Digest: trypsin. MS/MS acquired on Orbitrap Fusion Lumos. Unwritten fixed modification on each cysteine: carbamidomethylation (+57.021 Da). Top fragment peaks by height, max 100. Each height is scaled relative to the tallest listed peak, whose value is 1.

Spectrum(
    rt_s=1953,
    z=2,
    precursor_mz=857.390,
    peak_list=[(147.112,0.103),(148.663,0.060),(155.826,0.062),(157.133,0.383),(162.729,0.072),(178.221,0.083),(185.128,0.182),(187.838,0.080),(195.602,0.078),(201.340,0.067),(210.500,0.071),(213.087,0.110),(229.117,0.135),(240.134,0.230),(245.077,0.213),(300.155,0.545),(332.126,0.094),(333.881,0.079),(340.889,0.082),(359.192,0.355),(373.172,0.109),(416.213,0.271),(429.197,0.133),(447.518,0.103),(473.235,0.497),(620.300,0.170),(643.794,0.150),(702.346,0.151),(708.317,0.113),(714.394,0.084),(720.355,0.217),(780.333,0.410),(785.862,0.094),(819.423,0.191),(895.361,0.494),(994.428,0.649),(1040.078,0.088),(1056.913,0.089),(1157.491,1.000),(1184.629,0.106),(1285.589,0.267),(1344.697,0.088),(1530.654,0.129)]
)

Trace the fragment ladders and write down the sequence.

The precursor has m/z 857.390 and charge 2+, which gives a neutral mass of 1712.765 Da.

Starting from water plus a proton (19.018), the y series reads from the C-terminus:
y1 147.112: +128.094 = K
y3 359.192: +212.080 = a gap consistent with D + P
y4 416.213: +57.021 = G
y5 473.235: +57.022 = G
y6 620.300: +147.065 = F
y7 780.333: +160.033 = C(+57.02)
y8 895.361: +115.028 = D
y9 994.428: +99.067 = V
y10 1157.491: +163.063 = Y
y11 1285.589: +128.098 = K
Gap from the last y ion to MH+: 428.18 = residues not identified by this step

b fragments, read from the N-terminus, starting with one proton (1.007):
b2 185.128: +184.121 = a gap consistent with A + L/I
b3 300.155: +115.027 = D
b4 429.197: +129.042 = E
b6 720.355: +291.158 = a gap consistent with K + Y
b7 819.423: +99.068 = V

Result: [gap 184.121]DEKYVDCFGG[gap 212.080]K, incomplete where a mass is shown.

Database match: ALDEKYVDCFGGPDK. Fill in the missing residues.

The gap of 184.121 is AL, calculated 184.121.
The gap of 212.080 is PD, calculated 212.080.
Its calculated mass is 1712.772 Da, and the precursor gives 1712.765.

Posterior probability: 99%
Fragment annotation: 147.112 (y(1)), 157.133 (a(2)), 185.128 (b(2)), 213.087 (int PD), 229.117 (int LD), 245.077 (int DE), 300.155 (b(3)), 359.192 (y(3)), 373.172 (int DEK), 416.213 (y(4)), 429.197 (b(4)), 473.235 (y(5)), 620.300 (y(6)), 702.346 (b(6)-H2O), 720.355 (b(6)), 780.333 (y(7)), 819.423 (b(7)), 895.361 (y(8)), 994.428 (y(9)), 1157.491 (y(10)), 1285.589 (y(11))